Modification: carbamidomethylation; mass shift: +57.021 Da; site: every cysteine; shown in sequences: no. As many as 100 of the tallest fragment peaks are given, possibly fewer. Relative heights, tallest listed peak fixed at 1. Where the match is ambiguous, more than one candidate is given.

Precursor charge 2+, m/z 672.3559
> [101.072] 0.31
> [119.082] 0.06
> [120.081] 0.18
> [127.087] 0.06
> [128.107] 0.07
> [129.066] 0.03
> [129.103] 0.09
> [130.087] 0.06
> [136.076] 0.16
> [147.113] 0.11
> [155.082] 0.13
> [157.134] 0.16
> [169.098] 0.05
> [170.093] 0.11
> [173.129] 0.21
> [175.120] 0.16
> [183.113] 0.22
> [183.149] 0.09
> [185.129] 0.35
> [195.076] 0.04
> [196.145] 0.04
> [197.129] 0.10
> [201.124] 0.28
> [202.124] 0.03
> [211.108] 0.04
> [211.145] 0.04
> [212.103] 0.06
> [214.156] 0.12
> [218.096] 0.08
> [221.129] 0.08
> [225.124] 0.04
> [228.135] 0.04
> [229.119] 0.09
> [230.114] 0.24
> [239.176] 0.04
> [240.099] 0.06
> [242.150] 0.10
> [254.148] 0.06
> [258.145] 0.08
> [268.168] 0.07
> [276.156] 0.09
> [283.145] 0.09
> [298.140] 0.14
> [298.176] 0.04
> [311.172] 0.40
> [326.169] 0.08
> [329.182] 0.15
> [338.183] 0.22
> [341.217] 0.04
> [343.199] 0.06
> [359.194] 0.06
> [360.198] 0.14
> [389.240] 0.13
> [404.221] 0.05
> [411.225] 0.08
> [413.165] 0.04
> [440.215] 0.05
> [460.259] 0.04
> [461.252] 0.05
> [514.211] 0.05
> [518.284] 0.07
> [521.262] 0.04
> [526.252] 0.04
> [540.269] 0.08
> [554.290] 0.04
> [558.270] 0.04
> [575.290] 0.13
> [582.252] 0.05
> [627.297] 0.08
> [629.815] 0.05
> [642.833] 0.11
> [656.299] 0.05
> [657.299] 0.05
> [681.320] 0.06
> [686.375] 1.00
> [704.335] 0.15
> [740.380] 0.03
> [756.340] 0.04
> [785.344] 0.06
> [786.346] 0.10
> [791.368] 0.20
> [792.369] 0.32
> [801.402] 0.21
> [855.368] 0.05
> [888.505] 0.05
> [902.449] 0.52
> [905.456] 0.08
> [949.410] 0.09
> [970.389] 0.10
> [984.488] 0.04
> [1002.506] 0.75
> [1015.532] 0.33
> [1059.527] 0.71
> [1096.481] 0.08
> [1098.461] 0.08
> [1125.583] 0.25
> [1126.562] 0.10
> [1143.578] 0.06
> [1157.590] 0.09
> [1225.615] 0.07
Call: VTQLTDPAEIEK
Estimated probability: 99%
Formula: C58H98N14O22
Bonds covered: 9 of 11
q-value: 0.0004
Protein: Fe2OG dioxygenase domain-containing protein (SMACR_02180, A0A8S8ZYS7)
Residues: 98-109
Neutral mass: 1342.697 Da
Residues whose order the peaks leave open: V1-T2, P7-A8
Peaks accounted for: imm Q at 101.072 | y1-H2O at 129.103 | y1-NH3 at 130.087 | y1 at 147.113 | a2 at 173.129 | b2-H2O at 183.113 | b2 at 201.124 | y2-H2O at 258.145 | y2 at 276.156 | int PAE at 298.140 | b3-H2O at 311.172 | b3 at 329.182 | int TQL at 343.199 | y3 at 389.240 | int PAEI at 411.225 | int DPAE at 413.165 | y4 at 518.284 | int PAEIE at 540.269 | y6 at 686.375 | y7 at 801.402 | y8 at 902.449 | y9 at 1015.532 | y10-H2O at 1125.583 | y10-NH3 at 1126.562

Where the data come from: The sample under study is from Sordaria macrospora. Recorded for this sample: material: mycelium; medium: Sordaria Westergaard's medium with 50 nM biotin and 40 mg/L arginine; time: 4 days growth; treatment: biotin boost 10 µM, 30 min; extract: biotin affinity purification (Strep-Tactin). The proteins underwent trypsin digestion. Instrument: Q Exactive HF. Multiply charged fragments may be listed at their singly charged m/z, since the data were charge-deconvoluted.